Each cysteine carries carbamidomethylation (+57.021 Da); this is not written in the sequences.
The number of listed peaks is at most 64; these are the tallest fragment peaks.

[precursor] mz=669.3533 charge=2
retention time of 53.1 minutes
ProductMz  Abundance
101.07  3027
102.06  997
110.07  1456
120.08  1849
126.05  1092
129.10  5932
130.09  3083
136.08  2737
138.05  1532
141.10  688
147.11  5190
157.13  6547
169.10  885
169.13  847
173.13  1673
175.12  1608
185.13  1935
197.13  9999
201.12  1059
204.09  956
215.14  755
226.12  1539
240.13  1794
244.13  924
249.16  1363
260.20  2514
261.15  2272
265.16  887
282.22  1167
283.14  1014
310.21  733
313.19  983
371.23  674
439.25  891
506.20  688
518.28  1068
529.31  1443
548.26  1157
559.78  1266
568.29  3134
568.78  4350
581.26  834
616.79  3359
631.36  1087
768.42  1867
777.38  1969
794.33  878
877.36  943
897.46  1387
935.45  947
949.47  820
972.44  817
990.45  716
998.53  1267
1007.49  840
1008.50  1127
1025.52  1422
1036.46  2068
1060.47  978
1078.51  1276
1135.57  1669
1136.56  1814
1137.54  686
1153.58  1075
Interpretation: AIQQEHLEELK - 99%
Modified residues: none
Calculated monoisotopic mass: 1336.6987 Da
Error: -5.0 ppm
Intensity explained: 48%
Source protein: Mitochondrial proton/calcium exchanger protein (Letm1, Q9Z2I0)
Species: Mus musculus
Specificity: one end was not made by the enzyme
Peak assignments: Q immonium at 101.07; E immonium at 102.06; H immonium at 110.07; y1-H2O+ at 129.10; y1-NH3+ at 130.09; y1+ at 147.11; a2+ at 157.13; b2+ at 185.13; y2+ at 260.20; b3+ at 313.19; y3-H2O+ at 371.23; y4+ at 518.28; y9-H2O++ at 568.29; y9-NH3++ at 568.78; y5+ at 631.36; y6+ at 768.42; y7+ at 897.46; b8+ at 949.47; y8-NH3+ at 1008.50; y8+ at 1025.52; b9+ at 1078.51; y9-H2O+ at 1135.57; y9-NH3+ at 1136.56; y9+ at 1153.58

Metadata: Sampled organism(s): Mus musculus. Recorded for this sample: genotype: wild type. The protease here was trypsin. Instrument: Q Exactive Plus, HCD.